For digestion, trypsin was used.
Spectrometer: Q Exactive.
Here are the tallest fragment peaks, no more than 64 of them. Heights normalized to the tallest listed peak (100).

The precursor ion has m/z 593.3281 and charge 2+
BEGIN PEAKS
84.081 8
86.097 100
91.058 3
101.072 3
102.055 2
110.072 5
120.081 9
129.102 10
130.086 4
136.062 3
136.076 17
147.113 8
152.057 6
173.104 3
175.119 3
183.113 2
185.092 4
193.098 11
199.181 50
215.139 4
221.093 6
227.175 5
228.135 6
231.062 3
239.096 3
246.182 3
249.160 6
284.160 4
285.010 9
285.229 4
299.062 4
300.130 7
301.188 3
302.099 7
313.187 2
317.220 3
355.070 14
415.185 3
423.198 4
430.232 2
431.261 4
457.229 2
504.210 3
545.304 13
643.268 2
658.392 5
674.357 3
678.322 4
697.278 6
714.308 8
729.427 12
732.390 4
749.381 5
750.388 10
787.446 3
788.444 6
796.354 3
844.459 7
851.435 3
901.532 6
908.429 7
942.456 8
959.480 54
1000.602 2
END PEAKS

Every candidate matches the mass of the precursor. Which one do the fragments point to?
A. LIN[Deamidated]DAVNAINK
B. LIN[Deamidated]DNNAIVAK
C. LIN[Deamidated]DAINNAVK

LIN[Deamidated]DAINNAVK (C). Matches among the b and y ions: 7 for A, 7 for B and 11 for C.

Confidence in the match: 0.99
Peak identities: 84.081 = imm(K-17); 86.097 = imm(L/I); 129.102 = y1-18; 130.086 = y1-17; 147.113 = y1; 199.181 = a2; 227.175 = b2; 228.135 = internal-IN; 231.062 = internal-N[Deamidated]D; 246.182 = y2; 300.130 = internal-NNA; 302.099 = internal-N[Deamidated]DA; 317.220 = y3; 415.185 = internal-IN[Deamidated]DA; 431.261 = y4; 457.229 = b4; 545.304 = y5; 658.392 = y6; 729.427 = y7; 844.459 = y8; 851.435 = b8-18; 942.456 = y9-17; 959.480 = y9